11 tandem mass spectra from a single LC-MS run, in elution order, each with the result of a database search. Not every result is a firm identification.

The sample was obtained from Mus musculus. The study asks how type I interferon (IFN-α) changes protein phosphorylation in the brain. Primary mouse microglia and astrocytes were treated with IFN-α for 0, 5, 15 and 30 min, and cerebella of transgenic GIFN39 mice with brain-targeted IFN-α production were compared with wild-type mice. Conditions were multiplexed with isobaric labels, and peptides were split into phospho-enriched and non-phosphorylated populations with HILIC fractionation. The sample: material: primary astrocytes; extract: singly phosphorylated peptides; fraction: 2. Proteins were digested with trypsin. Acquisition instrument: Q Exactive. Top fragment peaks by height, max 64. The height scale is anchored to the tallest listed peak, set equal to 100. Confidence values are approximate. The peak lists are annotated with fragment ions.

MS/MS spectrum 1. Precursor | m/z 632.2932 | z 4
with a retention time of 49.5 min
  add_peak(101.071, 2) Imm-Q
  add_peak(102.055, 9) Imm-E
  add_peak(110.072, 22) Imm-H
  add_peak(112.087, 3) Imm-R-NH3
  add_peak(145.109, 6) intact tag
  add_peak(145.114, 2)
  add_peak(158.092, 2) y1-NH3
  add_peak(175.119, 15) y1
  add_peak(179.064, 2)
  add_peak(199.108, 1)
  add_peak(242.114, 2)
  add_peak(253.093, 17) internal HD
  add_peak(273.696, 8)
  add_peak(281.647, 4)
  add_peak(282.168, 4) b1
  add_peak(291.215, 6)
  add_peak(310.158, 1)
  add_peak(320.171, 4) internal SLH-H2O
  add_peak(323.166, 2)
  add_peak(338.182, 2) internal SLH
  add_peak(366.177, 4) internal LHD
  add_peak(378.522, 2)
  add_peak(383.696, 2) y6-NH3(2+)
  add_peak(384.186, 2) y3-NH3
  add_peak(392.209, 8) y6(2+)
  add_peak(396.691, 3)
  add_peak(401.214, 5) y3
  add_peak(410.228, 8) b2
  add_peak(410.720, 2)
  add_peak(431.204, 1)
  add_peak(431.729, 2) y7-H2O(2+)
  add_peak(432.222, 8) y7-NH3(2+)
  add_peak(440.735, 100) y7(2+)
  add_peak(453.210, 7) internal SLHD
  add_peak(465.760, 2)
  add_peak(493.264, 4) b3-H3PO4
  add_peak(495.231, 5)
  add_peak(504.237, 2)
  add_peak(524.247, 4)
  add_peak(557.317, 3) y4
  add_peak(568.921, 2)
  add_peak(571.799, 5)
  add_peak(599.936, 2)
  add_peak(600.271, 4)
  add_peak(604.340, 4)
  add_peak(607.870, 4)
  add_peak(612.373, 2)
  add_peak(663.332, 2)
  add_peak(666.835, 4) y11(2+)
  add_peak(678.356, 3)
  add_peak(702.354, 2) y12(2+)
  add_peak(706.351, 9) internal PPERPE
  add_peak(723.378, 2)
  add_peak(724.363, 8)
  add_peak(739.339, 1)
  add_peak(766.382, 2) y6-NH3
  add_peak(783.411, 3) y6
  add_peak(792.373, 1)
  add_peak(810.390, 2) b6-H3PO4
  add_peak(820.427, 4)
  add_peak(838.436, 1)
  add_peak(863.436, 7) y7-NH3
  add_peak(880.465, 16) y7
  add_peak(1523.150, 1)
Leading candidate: [iTRAQ4plex]-HQT[Phospho]STENTASLHDPPERPER, probability 45%; else [iTRAQ4plex]-HQTS[Phospho]TENTASLHDPPERPER, probability 25%; else [iTRAQ4plex]-HQTST[Phospho]ENTASLHDPPERPER, probability 15%; else [iTRAQ4plex]-HQTSTENT[Phospho]ASLHDPPERPER, probability 10%
The fragments leave the site open.

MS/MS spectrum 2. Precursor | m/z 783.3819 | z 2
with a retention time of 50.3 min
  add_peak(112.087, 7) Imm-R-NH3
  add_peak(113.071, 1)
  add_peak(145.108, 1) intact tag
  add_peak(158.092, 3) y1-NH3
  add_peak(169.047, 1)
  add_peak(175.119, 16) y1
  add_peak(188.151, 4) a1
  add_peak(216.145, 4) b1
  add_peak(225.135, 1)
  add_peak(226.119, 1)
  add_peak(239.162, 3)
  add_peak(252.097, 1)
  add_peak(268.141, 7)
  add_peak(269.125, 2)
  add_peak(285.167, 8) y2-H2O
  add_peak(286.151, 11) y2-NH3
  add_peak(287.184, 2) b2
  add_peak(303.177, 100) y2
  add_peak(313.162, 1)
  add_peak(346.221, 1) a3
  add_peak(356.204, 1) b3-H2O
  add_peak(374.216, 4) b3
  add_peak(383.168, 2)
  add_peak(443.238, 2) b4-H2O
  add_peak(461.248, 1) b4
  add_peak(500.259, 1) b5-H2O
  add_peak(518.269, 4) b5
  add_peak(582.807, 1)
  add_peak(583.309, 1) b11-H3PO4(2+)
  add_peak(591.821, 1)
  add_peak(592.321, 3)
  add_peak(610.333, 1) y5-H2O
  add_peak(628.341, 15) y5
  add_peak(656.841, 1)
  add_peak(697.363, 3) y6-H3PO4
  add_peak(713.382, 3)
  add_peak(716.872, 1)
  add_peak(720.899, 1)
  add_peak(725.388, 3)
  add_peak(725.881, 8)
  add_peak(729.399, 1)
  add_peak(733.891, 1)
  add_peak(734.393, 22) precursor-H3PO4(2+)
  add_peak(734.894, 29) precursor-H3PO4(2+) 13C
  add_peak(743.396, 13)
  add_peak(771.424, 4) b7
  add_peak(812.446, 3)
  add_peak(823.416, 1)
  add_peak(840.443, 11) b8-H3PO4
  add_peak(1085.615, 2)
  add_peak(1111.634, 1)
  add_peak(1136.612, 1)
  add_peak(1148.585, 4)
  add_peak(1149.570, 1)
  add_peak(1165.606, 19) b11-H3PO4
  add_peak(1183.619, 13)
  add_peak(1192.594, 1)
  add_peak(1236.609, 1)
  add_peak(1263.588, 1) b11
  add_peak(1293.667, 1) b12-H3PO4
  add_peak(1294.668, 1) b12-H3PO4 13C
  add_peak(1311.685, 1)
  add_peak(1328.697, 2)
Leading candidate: [iTRAQ4plex]-AASSGPRS[Phospho]PLDQR, probability 99%

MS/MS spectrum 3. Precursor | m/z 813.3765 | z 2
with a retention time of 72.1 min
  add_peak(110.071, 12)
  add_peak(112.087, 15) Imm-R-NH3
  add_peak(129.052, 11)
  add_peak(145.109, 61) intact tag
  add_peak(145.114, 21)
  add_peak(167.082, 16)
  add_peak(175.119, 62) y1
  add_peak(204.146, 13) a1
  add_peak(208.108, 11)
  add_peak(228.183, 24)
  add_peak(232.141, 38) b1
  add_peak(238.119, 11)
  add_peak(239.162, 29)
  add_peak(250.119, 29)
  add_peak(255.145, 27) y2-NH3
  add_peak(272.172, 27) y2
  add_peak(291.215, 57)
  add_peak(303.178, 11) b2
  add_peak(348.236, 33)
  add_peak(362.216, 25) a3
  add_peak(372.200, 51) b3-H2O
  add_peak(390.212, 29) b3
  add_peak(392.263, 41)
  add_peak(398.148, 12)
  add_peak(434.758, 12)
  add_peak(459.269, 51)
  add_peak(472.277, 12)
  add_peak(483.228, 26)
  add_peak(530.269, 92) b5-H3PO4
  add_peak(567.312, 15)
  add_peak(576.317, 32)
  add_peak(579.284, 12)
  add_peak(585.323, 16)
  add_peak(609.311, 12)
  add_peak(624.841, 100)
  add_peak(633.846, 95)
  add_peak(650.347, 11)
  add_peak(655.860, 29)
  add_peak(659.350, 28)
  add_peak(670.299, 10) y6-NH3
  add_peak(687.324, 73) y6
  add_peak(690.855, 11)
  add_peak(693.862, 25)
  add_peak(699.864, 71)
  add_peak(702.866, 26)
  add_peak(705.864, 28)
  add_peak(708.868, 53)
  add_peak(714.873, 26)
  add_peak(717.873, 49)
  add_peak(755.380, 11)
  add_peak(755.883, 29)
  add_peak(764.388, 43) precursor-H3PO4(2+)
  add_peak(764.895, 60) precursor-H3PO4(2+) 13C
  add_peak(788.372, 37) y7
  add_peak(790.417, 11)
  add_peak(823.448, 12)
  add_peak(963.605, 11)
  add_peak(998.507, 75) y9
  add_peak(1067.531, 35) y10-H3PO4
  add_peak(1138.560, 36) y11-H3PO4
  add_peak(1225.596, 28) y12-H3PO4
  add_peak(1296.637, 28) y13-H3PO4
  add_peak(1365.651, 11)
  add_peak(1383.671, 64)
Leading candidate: [iTRAQ4plex]-SASAS[Phospho]PLTPC[Carbamidomethyl]SAPR, probability 99%

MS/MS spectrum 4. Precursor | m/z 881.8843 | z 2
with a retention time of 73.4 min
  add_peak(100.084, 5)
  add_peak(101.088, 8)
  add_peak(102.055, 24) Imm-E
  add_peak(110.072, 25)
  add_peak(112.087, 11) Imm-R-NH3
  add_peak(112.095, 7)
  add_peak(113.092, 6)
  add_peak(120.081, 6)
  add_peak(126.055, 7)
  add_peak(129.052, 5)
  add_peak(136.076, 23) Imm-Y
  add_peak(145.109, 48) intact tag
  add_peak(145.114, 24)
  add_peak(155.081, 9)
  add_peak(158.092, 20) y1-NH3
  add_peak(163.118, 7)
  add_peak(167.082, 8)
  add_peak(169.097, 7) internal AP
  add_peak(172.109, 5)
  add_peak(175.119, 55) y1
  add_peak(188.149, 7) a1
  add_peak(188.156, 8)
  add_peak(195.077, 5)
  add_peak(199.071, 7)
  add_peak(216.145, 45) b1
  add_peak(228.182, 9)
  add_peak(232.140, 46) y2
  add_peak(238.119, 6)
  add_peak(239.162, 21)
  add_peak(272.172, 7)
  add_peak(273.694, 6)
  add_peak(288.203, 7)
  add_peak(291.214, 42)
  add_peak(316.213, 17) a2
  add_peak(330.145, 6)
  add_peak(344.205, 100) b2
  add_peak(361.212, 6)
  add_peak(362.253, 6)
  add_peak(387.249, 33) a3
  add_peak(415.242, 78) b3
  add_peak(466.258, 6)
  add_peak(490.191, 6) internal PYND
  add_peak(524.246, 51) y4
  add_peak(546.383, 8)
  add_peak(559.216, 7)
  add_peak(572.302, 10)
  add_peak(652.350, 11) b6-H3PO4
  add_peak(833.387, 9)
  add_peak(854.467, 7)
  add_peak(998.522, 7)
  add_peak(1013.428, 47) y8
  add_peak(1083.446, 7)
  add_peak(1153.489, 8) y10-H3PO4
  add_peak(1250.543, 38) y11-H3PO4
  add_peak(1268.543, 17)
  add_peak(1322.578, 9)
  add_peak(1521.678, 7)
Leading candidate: [iTRAQ4plex]-AQAPAS[Phospho]PYNDYEGR, probability 99%

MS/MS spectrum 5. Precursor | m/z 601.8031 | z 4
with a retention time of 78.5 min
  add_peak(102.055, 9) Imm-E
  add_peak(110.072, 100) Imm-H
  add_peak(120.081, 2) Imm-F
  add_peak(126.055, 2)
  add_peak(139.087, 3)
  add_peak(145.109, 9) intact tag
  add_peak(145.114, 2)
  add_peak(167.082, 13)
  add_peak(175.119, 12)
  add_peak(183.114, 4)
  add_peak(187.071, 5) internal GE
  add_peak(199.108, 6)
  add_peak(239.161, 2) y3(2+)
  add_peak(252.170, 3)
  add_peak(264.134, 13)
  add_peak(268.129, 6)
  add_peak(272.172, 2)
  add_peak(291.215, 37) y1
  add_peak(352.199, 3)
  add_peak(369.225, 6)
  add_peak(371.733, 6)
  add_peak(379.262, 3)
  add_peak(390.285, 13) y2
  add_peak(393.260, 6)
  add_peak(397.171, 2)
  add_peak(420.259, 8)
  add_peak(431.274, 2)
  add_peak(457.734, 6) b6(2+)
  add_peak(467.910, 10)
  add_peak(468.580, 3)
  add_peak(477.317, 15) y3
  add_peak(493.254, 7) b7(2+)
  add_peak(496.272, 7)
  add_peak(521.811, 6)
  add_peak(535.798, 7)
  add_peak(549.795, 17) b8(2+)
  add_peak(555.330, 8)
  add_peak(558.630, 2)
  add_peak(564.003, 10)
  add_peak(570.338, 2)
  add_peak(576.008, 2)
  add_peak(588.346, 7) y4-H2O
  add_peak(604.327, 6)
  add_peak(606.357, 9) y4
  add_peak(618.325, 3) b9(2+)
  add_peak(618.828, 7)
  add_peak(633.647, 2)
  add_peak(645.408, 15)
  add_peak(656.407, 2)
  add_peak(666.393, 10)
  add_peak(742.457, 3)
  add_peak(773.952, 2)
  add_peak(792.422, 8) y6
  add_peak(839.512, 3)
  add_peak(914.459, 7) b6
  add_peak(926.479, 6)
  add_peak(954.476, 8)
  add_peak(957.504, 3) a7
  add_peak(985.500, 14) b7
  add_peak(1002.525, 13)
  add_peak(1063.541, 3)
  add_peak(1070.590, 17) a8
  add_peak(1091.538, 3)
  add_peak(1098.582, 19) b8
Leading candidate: [iTRAQ4plex]-HFAREEAIHPS[Phospho]LGEESVK[iTRAQ4plex], probability 99%

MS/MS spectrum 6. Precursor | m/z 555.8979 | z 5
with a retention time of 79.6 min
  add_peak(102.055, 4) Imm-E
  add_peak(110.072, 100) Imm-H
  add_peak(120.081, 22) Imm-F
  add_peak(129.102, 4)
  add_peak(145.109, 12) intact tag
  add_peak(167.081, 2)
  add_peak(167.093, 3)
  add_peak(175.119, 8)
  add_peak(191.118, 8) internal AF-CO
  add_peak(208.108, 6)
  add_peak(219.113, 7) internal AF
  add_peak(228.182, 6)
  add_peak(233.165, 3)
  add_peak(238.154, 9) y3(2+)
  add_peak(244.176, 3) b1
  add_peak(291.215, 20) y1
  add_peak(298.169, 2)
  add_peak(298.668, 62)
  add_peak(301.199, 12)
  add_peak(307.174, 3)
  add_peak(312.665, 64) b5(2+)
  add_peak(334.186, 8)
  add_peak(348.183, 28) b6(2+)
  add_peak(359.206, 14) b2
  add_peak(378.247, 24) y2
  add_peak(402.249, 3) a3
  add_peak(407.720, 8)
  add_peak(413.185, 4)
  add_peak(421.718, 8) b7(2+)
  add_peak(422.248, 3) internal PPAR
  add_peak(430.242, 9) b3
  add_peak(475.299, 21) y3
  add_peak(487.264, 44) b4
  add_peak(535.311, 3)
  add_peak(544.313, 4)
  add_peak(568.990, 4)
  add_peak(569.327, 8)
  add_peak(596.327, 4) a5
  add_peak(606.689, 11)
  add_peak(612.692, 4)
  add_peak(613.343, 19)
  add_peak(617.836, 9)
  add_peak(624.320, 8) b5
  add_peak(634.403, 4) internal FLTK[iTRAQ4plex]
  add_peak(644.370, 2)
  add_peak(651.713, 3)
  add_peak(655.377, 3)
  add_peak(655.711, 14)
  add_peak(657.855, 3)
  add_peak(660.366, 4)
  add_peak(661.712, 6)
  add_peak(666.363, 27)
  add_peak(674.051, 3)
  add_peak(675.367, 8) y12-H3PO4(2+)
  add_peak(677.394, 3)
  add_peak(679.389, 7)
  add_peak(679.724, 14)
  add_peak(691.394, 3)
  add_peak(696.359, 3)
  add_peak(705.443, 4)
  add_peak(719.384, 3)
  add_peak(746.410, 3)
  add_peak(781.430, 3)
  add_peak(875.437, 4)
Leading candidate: [iTRAQ4plex]-VDAGHAFLTK[iTRAQ4plex]PPAREPASS[Phospho]PSK[iTRAQ4plex], probability 80%; else [iTRAQ4plex]-VDAGHAFLTK[iTRAQ4plex]PPAREPAS[Phospho]SPSK[iTRAQ4plex], probability 15%
The fragments leave the site open.

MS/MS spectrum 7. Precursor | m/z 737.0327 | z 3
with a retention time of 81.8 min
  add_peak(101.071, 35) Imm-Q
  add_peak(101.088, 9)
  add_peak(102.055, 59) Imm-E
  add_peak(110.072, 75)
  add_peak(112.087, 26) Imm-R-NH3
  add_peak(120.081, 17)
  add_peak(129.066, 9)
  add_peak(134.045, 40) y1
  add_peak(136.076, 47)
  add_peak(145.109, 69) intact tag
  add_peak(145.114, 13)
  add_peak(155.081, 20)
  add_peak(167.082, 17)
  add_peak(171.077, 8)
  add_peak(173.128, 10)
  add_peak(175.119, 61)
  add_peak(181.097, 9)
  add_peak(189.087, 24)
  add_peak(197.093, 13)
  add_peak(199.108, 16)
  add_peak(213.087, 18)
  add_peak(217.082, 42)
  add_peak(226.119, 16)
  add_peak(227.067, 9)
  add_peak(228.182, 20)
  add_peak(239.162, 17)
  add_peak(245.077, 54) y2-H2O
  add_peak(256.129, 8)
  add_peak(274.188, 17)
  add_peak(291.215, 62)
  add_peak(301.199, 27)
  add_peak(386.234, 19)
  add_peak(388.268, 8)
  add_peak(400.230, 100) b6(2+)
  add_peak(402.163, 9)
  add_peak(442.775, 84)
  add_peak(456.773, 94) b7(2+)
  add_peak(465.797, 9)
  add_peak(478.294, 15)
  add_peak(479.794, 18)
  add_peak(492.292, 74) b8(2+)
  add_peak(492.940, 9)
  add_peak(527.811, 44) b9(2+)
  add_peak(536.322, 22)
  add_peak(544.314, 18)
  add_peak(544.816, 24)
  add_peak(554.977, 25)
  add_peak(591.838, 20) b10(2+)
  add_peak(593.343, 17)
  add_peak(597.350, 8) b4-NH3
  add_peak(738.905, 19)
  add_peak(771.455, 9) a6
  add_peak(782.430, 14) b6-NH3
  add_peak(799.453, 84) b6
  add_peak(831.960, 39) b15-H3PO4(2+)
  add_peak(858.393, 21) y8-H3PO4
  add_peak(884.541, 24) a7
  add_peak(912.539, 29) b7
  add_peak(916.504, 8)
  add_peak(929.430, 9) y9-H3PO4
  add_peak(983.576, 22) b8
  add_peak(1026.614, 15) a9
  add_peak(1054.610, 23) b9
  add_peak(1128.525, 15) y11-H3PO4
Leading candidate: [iTRAQ4plex]-ALREANLAAQAPRSS[Phospho]VSED, probability 55%; else [iTRAQ4plex]-ALREANLAAQAPRS[Phospho]SVSED, probability 30%
The fragments leave the site open.

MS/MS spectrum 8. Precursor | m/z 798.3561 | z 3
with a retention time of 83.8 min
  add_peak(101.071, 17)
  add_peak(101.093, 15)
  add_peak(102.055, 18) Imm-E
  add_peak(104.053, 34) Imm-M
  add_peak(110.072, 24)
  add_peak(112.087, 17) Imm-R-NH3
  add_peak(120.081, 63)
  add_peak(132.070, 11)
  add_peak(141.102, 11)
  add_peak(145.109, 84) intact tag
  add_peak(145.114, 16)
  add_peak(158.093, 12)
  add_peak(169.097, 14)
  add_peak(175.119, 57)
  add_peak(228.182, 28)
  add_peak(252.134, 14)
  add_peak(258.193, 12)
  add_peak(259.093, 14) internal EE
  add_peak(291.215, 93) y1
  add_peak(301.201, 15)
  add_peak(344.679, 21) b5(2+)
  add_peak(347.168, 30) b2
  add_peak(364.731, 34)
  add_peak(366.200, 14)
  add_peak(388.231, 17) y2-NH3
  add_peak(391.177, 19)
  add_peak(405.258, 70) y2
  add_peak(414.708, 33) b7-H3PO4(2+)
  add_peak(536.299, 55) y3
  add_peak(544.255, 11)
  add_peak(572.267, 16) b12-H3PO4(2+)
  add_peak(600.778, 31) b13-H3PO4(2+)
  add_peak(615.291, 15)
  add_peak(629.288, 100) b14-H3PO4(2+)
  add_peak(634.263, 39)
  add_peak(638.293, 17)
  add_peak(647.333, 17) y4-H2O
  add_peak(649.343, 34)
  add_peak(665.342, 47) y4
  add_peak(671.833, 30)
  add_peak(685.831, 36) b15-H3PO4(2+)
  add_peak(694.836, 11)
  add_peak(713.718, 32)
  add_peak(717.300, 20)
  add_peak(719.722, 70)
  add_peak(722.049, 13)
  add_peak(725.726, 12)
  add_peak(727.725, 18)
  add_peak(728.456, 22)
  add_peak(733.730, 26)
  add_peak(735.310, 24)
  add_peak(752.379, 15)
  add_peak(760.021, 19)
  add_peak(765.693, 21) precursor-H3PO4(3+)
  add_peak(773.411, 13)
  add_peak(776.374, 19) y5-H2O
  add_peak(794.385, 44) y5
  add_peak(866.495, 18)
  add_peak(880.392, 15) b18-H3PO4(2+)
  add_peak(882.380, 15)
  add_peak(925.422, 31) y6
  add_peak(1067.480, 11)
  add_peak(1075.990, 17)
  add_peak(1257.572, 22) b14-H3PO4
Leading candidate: [iTRAQ4plex]-SDANRAS[Phospho]SGGGGGGLMEEMNK[iTRAQ4plex], probability 90%; else [iTRAQ4plex]-SDANRASS[Phospho]GGGGGGLMEEMNK[iTRAQ4plex], probability 5%
The fragments leave the site open.

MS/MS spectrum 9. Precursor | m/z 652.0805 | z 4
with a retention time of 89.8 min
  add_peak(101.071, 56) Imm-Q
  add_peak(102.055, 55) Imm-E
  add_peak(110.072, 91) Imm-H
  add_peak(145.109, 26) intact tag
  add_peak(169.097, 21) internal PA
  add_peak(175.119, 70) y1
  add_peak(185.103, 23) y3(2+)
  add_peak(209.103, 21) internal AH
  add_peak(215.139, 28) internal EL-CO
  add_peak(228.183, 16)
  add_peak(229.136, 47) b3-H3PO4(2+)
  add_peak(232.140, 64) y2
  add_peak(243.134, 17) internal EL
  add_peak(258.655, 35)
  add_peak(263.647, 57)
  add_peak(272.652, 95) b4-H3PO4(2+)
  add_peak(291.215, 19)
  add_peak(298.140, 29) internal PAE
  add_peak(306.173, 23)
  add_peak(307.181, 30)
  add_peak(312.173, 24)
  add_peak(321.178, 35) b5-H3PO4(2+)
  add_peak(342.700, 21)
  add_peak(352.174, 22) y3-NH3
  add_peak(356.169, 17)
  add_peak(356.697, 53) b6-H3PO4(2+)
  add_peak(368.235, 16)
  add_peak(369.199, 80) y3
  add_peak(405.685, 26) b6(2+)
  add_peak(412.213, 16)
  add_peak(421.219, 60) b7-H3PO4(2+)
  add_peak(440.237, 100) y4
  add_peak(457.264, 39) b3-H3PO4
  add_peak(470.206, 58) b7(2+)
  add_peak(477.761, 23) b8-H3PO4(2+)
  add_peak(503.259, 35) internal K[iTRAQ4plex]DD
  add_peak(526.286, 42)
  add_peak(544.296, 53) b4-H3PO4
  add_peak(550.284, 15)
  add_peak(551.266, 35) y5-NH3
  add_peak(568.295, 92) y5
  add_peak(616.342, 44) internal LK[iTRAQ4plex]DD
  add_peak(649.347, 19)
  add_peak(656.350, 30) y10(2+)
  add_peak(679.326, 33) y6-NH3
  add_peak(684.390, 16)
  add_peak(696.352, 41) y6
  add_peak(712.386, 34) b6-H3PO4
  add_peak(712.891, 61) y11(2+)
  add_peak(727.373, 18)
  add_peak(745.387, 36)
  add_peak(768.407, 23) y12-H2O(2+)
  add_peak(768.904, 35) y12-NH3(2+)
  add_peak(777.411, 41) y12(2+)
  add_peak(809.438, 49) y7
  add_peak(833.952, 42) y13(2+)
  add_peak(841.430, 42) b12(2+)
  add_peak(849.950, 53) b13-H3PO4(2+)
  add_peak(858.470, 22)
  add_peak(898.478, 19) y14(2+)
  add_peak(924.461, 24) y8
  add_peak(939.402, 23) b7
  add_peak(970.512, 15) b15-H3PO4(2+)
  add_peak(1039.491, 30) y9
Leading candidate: [iTRAQ4plex]-RSS[Phospho]SPAELELK[iTRAQ4plex]DDLQQAHGR, probability 55%; else [iTRAQ4plex]-RSSS[Phospho]PAELELK[iTRAQ4plex]DDLQQAHGR, probability 30%; else [iTRAQ4plex]-RS[Phospho]SSPAELELK[iTRAQ4plex]DDLQQAHGR, probability 15%
The fragments leave the site open.

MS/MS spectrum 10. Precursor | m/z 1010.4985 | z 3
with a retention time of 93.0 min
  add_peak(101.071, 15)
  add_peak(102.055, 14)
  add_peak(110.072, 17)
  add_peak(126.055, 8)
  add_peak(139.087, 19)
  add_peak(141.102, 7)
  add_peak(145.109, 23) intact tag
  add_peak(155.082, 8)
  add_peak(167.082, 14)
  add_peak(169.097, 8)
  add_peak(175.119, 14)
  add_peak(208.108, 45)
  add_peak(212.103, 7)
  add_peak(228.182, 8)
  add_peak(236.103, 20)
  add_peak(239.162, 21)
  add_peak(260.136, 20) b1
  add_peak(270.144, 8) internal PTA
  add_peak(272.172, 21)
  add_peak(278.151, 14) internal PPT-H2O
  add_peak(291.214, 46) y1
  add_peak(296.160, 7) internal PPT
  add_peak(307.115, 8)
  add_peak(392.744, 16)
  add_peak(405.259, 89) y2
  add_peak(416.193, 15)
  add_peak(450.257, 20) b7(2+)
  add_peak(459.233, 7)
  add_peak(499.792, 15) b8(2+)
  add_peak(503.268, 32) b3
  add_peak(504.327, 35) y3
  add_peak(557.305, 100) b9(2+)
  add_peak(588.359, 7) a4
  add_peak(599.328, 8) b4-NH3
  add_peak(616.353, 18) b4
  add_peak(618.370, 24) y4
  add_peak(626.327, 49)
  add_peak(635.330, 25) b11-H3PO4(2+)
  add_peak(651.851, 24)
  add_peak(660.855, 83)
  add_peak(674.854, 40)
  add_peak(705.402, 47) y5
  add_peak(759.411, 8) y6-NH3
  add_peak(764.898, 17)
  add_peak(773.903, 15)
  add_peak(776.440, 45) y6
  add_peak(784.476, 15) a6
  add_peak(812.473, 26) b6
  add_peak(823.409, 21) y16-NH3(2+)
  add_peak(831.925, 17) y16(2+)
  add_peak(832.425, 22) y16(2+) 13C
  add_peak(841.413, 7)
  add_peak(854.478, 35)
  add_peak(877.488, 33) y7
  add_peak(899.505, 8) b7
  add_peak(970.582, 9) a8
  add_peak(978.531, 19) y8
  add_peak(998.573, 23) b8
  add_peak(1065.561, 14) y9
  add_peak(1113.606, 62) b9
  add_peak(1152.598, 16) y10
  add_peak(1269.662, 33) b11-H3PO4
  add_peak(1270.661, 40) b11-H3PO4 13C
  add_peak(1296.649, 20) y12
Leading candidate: [iTRAQ4plex]-DSRLPVSVDSS[Phospho]PPTAGSSSTTASNVNK[iTRAQ4plex], probability 95%; else [iTRAQ4plex]-DSRLPVSVDS[Phospho]SPPTAGSSSTTASNVNK[iTRAQ4plex], probability 5%
The fragments leave the site open.

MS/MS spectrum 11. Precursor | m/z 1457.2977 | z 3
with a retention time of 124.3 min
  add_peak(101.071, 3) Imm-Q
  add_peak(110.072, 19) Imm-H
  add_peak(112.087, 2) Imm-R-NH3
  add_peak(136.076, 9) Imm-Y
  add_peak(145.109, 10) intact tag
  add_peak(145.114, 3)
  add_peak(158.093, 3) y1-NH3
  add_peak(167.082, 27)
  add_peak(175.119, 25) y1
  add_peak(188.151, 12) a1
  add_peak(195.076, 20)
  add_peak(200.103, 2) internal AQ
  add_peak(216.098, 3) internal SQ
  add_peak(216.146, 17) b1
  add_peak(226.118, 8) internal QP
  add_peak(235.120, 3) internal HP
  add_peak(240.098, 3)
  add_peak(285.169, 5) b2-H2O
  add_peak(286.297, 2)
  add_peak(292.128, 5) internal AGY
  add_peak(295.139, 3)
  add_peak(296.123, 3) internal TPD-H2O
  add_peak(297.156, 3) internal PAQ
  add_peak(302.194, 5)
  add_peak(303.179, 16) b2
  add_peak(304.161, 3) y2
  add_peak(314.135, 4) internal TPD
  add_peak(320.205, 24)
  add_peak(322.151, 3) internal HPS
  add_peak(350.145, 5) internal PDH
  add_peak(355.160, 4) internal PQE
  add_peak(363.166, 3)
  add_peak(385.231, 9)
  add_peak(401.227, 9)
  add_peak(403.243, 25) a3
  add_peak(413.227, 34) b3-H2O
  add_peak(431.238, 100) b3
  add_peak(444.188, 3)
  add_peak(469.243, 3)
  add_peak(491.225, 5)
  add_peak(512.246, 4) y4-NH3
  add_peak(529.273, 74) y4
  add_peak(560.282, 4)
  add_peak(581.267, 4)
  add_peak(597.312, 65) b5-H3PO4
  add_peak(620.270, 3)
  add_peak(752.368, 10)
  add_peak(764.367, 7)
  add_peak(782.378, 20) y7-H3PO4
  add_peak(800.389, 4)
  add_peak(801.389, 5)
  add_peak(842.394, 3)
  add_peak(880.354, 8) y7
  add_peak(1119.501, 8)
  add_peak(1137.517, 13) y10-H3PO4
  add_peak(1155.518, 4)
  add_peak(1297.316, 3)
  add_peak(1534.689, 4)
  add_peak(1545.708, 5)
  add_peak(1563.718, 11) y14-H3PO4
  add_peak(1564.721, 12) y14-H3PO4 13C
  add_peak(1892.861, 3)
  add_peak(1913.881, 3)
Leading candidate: [iTRAQ4plex]-ASQPS[Phospho]PPAQEAGYSTLAQSYTPDHPSELPEEPSS[Phospho]PQER, probability 80%; else [iTRAQ4plex]-ASQPS[Phospho]PPAQEAGYSTLAQSYTPDHPSELPEEPS[Phospho]SPQER, probability 5%
The fragments leave the site open.